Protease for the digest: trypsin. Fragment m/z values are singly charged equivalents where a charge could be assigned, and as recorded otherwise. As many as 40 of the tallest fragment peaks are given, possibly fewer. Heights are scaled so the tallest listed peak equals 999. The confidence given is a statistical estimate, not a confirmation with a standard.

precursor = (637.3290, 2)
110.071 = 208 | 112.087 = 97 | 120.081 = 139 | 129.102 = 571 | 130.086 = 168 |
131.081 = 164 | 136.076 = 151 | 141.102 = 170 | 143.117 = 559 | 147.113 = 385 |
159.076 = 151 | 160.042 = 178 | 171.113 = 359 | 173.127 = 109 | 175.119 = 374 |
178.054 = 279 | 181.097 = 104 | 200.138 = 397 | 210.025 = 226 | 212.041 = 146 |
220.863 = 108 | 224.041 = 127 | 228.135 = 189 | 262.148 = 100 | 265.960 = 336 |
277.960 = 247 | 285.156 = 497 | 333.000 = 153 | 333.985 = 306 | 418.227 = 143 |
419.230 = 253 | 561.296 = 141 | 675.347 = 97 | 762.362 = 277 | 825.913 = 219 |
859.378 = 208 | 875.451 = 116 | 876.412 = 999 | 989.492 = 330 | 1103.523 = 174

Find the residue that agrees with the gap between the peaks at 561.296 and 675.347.
With a residue mass of 114.043, asparagine (N) matches the gap of 114.051.

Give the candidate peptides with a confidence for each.
AVNINSNAEVSR 0.99

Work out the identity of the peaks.
- immonium R-NH3, 112.087
- a2, 143.117
- b2, 171.113
- y1, 175.119
- internal NI-CO, 200.138
- internal NI, 228.135
- y2, 262.148
- b3, 285.156
- y5, 561.296
- y6, 675.347
- y7, 762.362
- y8-NH3, 859.378
- y8, 876.412
- y9, 989.492
- y10, 1103.523

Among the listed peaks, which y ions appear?
y1, y2, y5, y6, y7, y8, y9 and y10.

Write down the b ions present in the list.
b2 and b3.

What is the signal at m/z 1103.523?
m/z 1103.523 is due to y10, that is, the last 10 residues (NINSNAEVSR), charge 1+.